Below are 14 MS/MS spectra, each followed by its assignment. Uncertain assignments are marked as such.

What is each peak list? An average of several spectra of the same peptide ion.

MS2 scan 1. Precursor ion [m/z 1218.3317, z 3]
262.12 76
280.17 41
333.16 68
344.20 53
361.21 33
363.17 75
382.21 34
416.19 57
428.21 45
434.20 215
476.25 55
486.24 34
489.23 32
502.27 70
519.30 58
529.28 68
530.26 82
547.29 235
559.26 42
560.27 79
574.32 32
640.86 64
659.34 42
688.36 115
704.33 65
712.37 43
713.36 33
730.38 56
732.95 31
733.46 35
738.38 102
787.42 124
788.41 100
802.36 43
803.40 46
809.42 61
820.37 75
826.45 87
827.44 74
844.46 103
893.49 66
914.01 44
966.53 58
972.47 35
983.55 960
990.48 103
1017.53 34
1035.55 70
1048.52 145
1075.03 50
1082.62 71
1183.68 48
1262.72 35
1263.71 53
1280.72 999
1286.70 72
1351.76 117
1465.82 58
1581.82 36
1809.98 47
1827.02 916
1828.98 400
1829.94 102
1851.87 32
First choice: C(cam)ALM(ox)KPAADKLAVELAKITFNAPTVPVVNNVDVK - highly likely, 90%
Mods: carbamidomethylation on C1 and oxidation on M4
Theoretical neutral mass: 3651.9732 Da
Annotation:
ion	m/z
internal FN	262.12
internal FNA	333.16
y_3+	361.21
internal TFN	363.17
internal NVDV	428.21
internal TFNA	434.20
internal ITFN	476.25
y_5+	574.32
y_12++	640.86
y_6+	688.36
y_7+	787.42
y_7+ isotope	788.41
b_17++	914.01
y_9-NH3+	966.53
y_9+	983.55
y_10+	1082.62
y_11+	1183.68
y_12-H2O+	1262.72
y_12-NH3+	1263.71
y_12+	1280.72
b_12+	1286.70
y_13+	1351.76
y_14+	1465.82
b_17-NH3+	1809.98
b_17+	1827.02

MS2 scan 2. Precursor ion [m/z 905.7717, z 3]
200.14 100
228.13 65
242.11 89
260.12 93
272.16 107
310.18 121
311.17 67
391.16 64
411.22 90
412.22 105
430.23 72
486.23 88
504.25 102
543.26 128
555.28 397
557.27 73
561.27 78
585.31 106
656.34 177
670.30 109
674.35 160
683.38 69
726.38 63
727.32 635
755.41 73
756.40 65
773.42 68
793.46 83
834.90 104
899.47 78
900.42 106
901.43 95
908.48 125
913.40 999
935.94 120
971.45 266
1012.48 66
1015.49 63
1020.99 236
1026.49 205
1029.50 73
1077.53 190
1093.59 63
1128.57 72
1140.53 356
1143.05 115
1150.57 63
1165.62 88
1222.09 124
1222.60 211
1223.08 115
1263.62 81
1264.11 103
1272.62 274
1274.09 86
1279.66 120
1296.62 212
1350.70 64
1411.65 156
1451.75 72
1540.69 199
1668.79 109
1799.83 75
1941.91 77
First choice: AVTGTMLVAAMKEDGVN(deam)IWGDGSTYK - highly likely, 90%
Mods: deamidation on N17
Theoretical neutral mass: 2714.2932 Da
Annotation:
ion	m/z
internal TGT-H2O	242.11
internal TGT	260.12
b_3+	272.16
y_2+	310.18
b_4-H2O+	311.17
internal TGTM	391.16
y_3+	411.22
b_5-H2O+	412.22
b_5+	430.23
b_6-H2O+	543.26
y_5+	555.28
b_6+	561.27
b_7-H2O+	656.34
y_6+	670.30
b_7+	674.35
y_7+	727.32
b_8-H2O+	755.41
b_8+	773.42
y_8+	913.40
y_19-H2O++	1012.48
y_9+	1026.49
y_24-H2O++	1264.11

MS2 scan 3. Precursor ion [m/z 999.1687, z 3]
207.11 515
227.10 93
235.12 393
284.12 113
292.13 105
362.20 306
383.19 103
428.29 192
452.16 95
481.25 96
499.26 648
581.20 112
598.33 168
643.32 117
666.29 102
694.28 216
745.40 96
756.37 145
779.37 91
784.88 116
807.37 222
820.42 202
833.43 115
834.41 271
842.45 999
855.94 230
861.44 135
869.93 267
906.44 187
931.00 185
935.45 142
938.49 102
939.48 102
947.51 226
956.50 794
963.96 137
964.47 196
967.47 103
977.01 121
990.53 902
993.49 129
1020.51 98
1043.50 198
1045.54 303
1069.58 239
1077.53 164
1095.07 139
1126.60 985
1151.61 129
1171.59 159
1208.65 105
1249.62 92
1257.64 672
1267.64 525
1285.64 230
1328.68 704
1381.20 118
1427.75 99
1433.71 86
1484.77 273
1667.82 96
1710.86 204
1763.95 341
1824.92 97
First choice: AYGC(cam)ELLVHKNPEGVAMGINPFVHGSAK - almost certain, 99%
Mods: carbamidomethylation on C4
Theoretical neutral mass: 2994.4844 Da
Annotation:
ion	m/z
a_2+	207.11
internal PE	227.10
internal PEG	284.12
b_3+	292.13
y_4+	362.20
internal PEGV	383.19
b_4+	452.16
y_5-H2O+	481.25
y_5+	499.26
b_5+	581.20
y_6+	598.33
b_11++	643.32
a_6+	666.29
b_6+	694.28
y_7+	745.40
b_13++	756.37
a_7+	779.37
b_14++	784.88
b_7+	807.37
b_15++	834.41
y_8+	842.45
y_17++	855.94
b_16++	869.93
b_8+	906.44
b_17++	935.45
y_9-H2O+	938.49
y_9-NH3+	939.48
y_9+	956.50
b_18++	963.96
b_18++ isotope	964.47
y_19++	977.01
precursor-NH3+++	993.49
b_19++	1020.51
b_9+	1043.50
y_20++	1045.54
y_10+	1069.58
b_20++	1077.53
y_21++	1095.07
y_11+	1126.60
y_22++	1151.61
b_10+	1171.59
y_12+	1257.64
b_11+	1285.64
y_13+	1328.68
y_26++	1381.20
y_14+	1427.75
y_15+	1484.77
b_15+	1667.82
y_17+	1710.86
y_18+	1824.92

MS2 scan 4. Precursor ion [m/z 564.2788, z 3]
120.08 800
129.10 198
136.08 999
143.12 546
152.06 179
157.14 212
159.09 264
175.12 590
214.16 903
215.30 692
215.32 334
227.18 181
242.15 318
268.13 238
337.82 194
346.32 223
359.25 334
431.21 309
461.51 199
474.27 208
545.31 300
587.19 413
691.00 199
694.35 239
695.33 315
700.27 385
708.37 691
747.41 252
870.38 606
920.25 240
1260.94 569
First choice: C(pyrocam)RGDDLLGIYADAIR - almost certain, 99%
Mods: cyclised carbamidomethylation on C1
Theoretical neutral mass: 1689.8145 Da
Annotation:
ion	m/z
immonium Y	136.08
y_1+	175.12
y_3+	359.25
y_4+	474.27
y_5+	545.31
b_5+	587.19
b_6+	700.27
y_6+	708.37
b_8+	870.38

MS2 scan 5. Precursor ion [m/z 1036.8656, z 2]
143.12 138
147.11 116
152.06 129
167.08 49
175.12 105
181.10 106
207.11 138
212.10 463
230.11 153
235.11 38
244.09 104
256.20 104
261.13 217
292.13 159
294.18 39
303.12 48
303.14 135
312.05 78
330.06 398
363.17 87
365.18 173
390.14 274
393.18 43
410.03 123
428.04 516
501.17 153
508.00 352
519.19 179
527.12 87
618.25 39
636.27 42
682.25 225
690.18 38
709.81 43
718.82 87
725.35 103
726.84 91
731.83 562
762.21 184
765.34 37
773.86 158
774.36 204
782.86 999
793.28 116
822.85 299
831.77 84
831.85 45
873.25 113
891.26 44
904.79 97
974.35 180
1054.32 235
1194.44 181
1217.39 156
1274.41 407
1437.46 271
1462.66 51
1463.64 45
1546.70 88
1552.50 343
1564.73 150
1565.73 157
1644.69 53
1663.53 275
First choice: ASAYQDYGYYEY(ph)EY(ph)K - highly likely, 90%
Mods: phosphorylation on Y12 and phosphorylation on Y14
Theoretical neutral mass: 2071.7166 Da
Annotation:
ion	m/z
y_1+	147.11
b_3-H2O+	212.10
b_3+	230.11
internal AYQ	363.17
a_4+	365.18
y_2+	390.14
b_4+	393.18
y_3-H2O+	501.17
y_3+	519.19
b_6-H2O+	618.25
b_6+	636.27
y_4+	762.21
y_11-H2O++	831.77
y_5-H2O+	873.25
y_5+	891.26
y_6+	1054.32
y_7+	1217.39
y_8+	1274.41
y_9+	1437.46
y_10+	1552.50
y_11-NH3+	1663.53

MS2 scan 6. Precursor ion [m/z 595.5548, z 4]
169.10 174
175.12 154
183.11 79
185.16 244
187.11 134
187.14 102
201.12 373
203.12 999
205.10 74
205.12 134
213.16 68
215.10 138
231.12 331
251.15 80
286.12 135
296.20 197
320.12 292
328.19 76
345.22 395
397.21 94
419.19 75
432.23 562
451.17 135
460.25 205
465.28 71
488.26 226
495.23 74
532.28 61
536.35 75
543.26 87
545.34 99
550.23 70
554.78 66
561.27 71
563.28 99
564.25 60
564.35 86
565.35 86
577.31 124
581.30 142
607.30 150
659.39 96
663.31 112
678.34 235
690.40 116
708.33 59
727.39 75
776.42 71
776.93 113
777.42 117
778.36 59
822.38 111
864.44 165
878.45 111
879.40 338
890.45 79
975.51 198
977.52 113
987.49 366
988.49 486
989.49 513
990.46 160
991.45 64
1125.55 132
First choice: DLPAITLDGHQVEVC(cam)AN(deam)IGTVR - about even, 55%; DLPAITLDGHQ(deam)VEVC(cam)ANIGTVR - less likely, 5%
Too few site-determining ions to place the modification firmly.
Annotation for the leading candidate:
ion	m/z
y_1+	175.12
a_2+	201.12
b_4+	397.21
y_5+	545.34
b_11++	581.30
b_9-H2O+	878.45

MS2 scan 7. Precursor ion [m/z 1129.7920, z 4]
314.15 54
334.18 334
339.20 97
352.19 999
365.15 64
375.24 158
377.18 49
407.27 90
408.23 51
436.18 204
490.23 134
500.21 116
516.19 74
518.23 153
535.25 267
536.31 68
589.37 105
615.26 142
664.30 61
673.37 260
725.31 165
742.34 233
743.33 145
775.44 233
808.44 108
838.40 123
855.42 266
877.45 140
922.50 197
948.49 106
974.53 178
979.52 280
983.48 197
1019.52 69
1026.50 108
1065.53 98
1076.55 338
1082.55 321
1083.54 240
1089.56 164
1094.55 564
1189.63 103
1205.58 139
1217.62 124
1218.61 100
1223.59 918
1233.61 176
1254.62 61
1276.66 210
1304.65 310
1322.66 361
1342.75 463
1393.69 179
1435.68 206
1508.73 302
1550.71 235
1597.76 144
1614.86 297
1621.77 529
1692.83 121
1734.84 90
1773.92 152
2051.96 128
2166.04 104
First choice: ASYNVEGAFQASNKNIADAVN(deam)SVLTDTIADMSQDTSIHEFIK - about even, 55%; ASYNVEGAFQASNKN(deam)IADAVNSVLTDTIADMSQDTSIHEFIK - less likely, 15%; ASYNVEGAFQASN(deam)KNIADAVNSVLTDTIADMSQDTSIHEFIK - less likely, 15%
Too few site-determining ions to place the modification firmly.
Annotation for the leading candidate:
ion	m/z
internal SYN	365.15
internal YNV	377.18
y_3+	407.27
b_4+	436.18
b_5-NH3+	518.23
b_5+	535.25
y_4+	536.31
b_6+	664.30
y_5+	673.37
y_8+	974.53
y_18++	1026.50
y_9+	1089.56
y_10+	1217.62
y_10+ isotope	1218.61
y_22++	1233.61
y_11+	1304.65
y_12+	1435.68
y_13+	1550.71
b_31-H2O++	1597.76
y_14+	1621.77
y_15+	1734.84
y_18+	2051.96
b_21+	2166.04

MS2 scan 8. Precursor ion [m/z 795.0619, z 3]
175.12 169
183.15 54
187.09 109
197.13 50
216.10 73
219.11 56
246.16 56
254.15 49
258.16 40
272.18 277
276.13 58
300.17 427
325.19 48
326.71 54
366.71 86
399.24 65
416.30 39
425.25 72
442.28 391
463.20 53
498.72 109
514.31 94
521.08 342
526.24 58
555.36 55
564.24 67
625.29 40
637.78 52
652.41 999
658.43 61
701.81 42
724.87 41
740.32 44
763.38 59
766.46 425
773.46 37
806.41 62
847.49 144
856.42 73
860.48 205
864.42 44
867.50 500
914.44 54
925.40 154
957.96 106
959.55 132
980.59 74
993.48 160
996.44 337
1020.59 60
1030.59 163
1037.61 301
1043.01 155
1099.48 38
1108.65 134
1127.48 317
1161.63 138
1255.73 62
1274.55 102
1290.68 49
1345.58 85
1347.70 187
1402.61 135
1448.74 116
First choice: ASSIEHDGQAMFAGLTN(deam)PLPVAR - almost certain, 99%
Mods: deamidation on N17
Theoretical neutral mass: 2382.1638 Da
Annotation:
ion	m/z
y_1+	175.12
y_2+	246.16
internal FAG	276.13
y_6++	326.71
y_4-NH3+	425.25
y_4+	442.28
b_9++	463.20
b_10++	498.72
y_5+	555.36
b_11++	564.24
b_6+	625.29
b_12++	637.78
y_6+	652.41
b_14++	701.81
b_7+	740.32
b_9+	925.40
b_10+	996.44
y_10-H2O+	1020.59
a_11+	1099.48
b_11+	1127.48
b_12+	1274.55
b_13+	1345.58
b_14+	1402.61

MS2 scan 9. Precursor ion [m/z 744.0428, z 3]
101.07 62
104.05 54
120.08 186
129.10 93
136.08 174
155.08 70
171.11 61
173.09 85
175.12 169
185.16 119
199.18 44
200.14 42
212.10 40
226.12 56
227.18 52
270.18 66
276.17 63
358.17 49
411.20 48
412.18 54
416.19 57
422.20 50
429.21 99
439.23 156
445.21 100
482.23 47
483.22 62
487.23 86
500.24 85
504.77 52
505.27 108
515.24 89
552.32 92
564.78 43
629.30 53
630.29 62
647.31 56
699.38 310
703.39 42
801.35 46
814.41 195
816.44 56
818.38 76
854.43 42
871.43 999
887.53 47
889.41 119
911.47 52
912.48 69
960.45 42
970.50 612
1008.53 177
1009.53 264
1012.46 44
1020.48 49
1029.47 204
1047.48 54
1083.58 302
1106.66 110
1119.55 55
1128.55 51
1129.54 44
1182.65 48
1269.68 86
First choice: ATANAAFGN(deam)AASVLVGDFIYTR - almost certain, 99%
Mods: deamidation on N9
Theoretical neutral mass: 2229.1066 Da
Annotation:
ion	m/z
immonium F	120.08
immonium Y	136.08
b_2-H2O+	155.08
b_2+	173.09
y_1+	175.12
b_3-H2O+	226.12
internal LVG	270.18
y_2+	276.17
b_4+	358.17
b_5-H2O+	411.20
b_5-NH3+	412.18
y_3-NH3+	422.20
b_5+	429.21
y_3+	439.23
b_6-H2O+	482.23
b_6-NH3+	483.22
b_6+	500.24
y_4+	552.32
b_7-H2O+	629.30
b_7-NH3+	630.29
b_7+	647.31
y_5+	699.38
b_9-H2O+	801.35
y_6+	814.41
y_7+	871.43
y_8+	970.50
y_9+	1083.58
b_13-H2O+	1129.54
y_10+	1182.65
y_11+	1269.68

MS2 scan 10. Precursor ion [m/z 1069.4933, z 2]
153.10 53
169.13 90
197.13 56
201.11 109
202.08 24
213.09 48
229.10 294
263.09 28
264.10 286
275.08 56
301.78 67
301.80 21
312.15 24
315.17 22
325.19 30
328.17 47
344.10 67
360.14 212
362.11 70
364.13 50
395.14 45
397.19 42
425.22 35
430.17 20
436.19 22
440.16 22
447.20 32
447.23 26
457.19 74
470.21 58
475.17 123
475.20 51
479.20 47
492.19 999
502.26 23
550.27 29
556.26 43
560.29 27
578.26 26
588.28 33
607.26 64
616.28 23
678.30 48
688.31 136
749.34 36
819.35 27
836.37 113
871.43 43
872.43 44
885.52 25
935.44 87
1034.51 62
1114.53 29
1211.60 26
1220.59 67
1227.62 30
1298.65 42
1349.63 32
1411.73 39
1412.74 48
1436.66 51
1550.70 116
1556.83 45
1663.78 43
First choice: C(cam)GGSLINSQ(deam)WVVSAAHC(cam)YK - about even, 50%; C(cam)GGSLIN(deam)SQWVVSAAHC(cam)YK - about even, 45%
Too few site-determining ions to place the modification firmly.
Annotation for the leading candidate:
ion	m/z
internal GGS	202.08
b_3+	275.08
internal INS	315.17
b_4-H2O+	344.10
b_4+	362.11
a_5+	447.20
b_5-H2O+	457.19
y_3+	470.21
b_5+	475.20
a_6+	560.29
b_6+	588.28
y_4+	607.26
y_5+	678.30
y_6+	749.34
y_7+	836.37
y_8+	935.44
y_9+	1034.51
y_10+	1220.59
y_11+	1349.63
y_12+	1436.66
y_13+	1550.70
y_14+	1663.78

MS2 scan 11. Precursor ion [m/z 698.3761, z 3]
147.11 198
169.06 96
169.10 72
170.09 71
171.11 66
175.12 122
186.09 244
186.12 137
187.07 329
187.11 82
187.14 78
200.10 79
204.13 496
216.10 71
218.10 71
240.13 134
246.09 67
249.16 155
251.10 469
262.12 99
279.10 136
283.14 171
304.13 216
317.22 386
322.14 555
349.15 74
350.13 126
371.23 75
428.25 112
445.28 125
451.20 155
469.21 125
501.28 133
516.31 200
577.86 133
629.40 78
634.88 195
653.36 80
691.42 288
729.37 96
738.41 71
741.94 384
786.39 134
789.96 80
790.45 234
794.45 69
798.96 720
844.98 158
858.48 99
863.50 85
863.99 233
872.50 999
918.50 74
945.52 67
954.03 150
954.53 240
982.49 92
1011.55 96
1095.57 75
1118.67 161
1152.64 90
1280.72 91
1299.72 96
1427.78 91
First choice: AN(deam)YFNTLNLRQQLAQLGK - almost certain, 98%
Mods: deamidation on N2
Theoretical neutral mass: 2092.1065 Da
Annotation:
ion	m/z
y_1+	147.11
b_2-H2O+	169.06
internal LG	171.11
y_2-H2O+	186.12
b_2+	187.07
y_2-NH3+	187.11
internal AQ	200.10
y_2+	204.13
internal NT	216.10
internal N(deam)Y-CO	251.10
internal FN	262.12
internal N(deam)Y	279.10
y_3+	317.22
a_3+	322.14
b_3+	350.13
y_4-NH3+	428.25
y_4+	445.28
y_5+	516.31
y_10++	577.86
y_6+	629.40
y_11++	634.88
y_12++	691.42
y_13++	741.94
y_14-H2O++	789.96
y_14-NH3++	790.45
y_14++	798.96
y_15-H2O++	863.50
y_15-NH3++	863.99
y_15++	872.50
y_16++	954.03
y_16++ isotope	954.53
y_17++	1011.55

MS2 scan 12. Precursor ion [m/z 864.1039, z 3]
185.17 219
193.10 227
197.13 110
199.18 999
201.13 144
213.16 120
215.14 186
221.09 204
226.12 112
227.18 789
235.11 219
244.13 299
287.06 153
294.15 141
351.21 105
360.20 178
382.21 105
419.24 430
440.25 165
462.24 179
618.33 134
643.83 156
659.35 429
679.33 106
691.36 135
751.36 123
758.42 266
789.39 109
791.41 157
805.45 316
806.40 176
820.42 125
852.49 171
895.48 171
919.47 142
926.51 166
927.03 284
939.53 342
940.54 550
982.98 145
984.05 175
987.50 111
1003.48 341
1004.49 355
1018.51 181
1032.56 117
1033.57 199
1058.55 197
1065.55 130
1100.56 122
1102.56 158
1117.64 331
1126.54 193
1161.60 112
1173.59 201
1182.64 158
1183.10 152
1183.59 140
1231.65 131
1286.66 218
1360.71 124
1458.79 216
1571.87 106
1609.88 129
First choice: DFKAGVLNEQQAQELIDHFIM(ox)K - highly likely, 90%
Mods: oxidation on M21
Theoretical neutral mass: 2589.2897 Da
Annotation:
ion	m/z
a_2+	235.11
y_2+	294.15
b_4+	462.24
b_6+	618.33
y_5+	691.36
y_7+	919.47
y_8+	1032.56
y_19++	1100.56
b_10+	1102.56
y_9+	1161.60
y_11+	1360.71

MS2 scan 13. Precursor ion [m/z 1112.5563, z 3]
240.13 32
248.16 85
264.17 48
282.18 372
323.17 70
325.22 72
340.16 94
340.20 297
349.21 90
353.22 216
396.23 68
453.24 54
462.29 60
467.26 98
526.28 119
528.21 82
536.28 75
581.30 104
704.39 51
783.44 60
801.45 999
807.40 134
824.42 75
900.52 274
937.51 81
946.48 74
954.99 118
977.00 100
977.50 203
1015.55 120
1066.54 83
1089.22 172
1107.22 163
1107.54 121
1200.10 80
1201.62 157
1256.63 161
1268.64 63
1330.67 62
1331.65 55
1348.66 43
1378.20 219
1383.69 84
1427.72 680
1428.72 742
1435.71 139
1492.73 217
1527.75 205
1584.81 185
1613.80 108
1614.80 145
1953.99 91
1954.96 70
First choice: APLANNGSVLEQSTPN(deam)KWPEWDVPGGQLTTK - almost certain, 99%
Mods: deamidation on N16
Theoretical neutral mass: 3334.6470 Da
Annotation:
ion	m/z
y_2+	248.16
b_3-H2O+	264.17
b_3+	282.18
a_4+	325.22
internal PGGQ	340.16
y_3+	349.21
b_4+	353.22
internal PLAN	396.23
internal PGGQL	453.24
y_4+	462.29
b_5+	467.26
internal PEWD	528.21
b_6+	581.30
y_7+	704.39
y_8-H2O+	783.44
y_8+	801.45
y_14++	807.40
b_9+	824.42
y_9+	900.52
b_10+	937.51
b_18-NH3++	946.48
b_18++	954.99
y_17++	977.50
y_10+	1015.55
b_11+	1066.54
y_21++	1200.10
y_11+	1201.62
y_22++	1256.63
y_12+	1330.67
y_12+ isotope	1331.65
y_25++	1378.20
y_13+	1427.72
y_13+ isotope	1428.72
y_28++	1527.75
y_14+	1613.80
y_14+ isotope	1614.80
y_17+	1953.99
y_17+ isotope	1954.96

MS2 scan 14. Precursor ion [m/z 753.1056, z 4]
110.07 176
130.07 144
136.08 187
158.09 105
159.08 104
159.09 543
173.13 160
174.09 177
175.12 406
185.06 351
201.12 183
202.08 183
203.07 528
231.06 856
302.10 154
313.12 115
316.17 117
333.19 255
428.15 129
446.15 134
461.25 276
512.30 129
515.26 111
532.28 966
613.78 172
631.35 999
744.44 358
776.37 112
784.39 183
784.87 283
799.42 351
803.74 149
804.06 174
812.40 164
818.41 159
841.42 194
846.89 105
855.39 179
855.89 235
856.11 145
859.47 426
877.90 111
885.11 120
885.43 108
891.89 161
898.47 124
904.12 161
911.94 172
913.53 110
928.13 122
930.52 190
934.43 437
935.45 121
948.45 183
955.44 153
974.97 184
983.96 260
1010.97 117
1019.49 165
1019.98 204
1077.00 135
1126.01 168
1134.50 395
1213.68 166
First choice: DDAGSLGGYM(ox)NLTHTSSGLWADIVAQGTR - highly likely, 85%
Mods: oxidation on M10
Theoretical neutral mass: 3008.3934 Da
Annotation:
ion	m/z
immonium H	110.07
immonium Y	136.08
y_1-NH3+	158.09
internal GT	159.08
immonium W	159.09
internal SL-CO	173.13
y_1+	175.12
internal SL	201.12
a_2+	203.07
b_2+	231.06
b_3+	302.10
y_3+	333.19
b_5+	446.15
y_4+	461.25
y_5-NH3+	515.26
y_5+	532.28
y_6+	631.35
y_7+	744.44
y_8+	859.47

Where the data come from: organism=Escherichia coli. Frag. method: HCD.